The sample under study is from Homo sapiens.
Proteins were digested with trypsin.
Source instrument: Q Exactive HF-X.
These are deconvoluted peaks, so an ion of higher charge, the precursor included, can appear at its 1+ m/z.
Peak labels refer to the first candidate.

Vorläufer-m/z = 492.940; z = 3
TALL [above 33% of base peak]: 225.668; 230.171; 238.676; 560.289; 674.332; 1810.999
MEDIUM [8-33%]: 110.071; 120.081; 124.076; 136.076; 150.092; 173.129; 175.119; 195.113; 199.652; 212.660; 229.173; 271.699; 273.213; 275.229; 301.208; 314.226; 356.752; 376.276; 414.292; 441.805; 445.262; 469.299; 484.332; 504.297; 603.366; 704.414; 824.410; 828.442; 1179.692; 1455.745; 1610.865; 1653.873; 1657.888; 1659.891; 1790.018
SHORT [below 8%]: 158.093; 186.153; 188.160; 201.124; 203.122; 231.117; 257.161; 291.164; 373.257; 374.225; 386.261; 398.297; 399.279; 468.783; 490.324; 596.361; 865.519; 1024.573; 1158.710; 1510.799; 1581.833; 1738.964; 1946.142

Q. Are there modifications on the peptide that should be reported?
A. Yes, specifically a TMT 6/10/11-plex tag on the N-terminus.

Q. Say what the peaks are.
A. 175.12 (y1) | 373.26 (y3) | 504.30 (y4) | 603.37 (y5) | 704.41 (y6) | 374.23 (b2) | 445.26 (b3) | 560.29 (b4) | 674.33 (b5) | 158.09 (y1-17) | 257.16 (y2-17) | 230.17 (whole tag)

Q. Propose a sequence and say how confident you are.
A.
* (+229.16)-GSADNVTVMVVR: 99%

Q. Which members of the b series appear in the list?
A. b2, b3, b4 and b5.

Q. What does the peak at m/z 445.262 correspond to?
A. That peak, m/z 445.262, is b3: the first 3 residues (GSA), charge 1+.

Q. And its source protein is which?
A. Integrin-linked kinase-associated serine/threonine phosphatase 2C (ILKAP, Q9H0C8), residues 378 to 389.

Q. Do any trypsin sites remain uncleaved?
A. No missed cleavages.